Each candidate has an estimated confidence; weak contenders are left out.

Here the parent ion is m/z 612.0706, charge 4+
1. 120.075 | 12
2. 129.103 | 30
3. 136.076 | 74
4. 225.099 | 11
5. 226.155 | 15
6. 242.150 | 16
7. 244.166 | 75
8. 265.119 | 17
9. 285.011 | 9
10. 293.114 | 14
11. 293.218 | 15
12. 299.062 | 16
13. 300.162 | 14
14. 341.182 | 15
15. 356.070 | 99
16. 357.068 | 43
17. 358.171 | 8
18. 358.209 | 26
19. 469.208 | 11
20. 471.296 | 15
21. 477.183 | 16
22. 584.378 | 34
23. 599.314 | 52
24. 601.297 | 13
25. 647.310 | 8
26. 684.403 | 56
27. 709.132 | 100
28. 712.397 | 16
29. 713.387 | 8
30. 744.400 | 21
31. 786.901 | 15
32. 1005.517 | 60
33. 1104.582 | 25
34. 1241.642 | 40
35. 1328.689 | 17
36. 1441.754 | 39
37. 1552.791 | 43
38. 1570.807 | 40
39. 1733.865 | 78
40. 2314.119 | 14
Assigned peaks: y2 +PK (244.166), y3 +N (358.209), y4 +L (471.296), y5 +L (584.378), y6 +C[Carbamidomethyl] (744.400), y8 +NF (1005.517), y9 +V (1104.582), y10 +H (1241.642), y11 +S (1328.689), y12 +L (1441.754), y13 +E (1570.807), y14 +Y (1733.865), b2 +LQ (242.150), b5 +KND (599.314), b5++ (300.162), b6 +I (712.397), y1-H2O (129.103), y2-H2O (226.155), y3-NH3 (341.182), y13-H2O (1552.791), a6 (684.403), internal-SH (225.099), internal-YE-CO (265.119), internal-YE (293.114), internal-KND (358.171), imm. Y (136.076)
Proposed peptides:
#1 LQKNDIYELSHVNFC[Carbamidomethyl]LLNPK 99%
Mods: carbamidomethylation on C15
Monoisotopic mass: 2444.2522 Da
Mass error: +0.4 ppm
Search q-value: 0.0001
Source protein: Rhoptry-associated protein 1 (PF3D7_1410400, Q8ILZ1)
Species: Plasmodium falciparum
Residues whose order the peaks leave open: L1-Q2, K3-D5, N13-F14, P19-K20

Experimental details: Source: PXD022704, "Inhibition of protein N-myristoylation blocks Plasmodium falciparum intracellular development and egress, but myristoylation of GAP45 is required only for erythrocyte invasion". The sample under study is from Plasmodium falciparum 3D7. Experimental condition: strain: 3D7; material: schizont-stage parasites (saponin-lysed infected erythrocytes); treatment: vehicle (DMSO); time: 11 hours labelling, 34 to 45 hours post-invasion; medium: RPMI 1640 with Albumax II; extract: YnMyr-labelled proteins, neutravidin enriched. Cleaved with trypsin. The spectra were recorded on Q Exactive.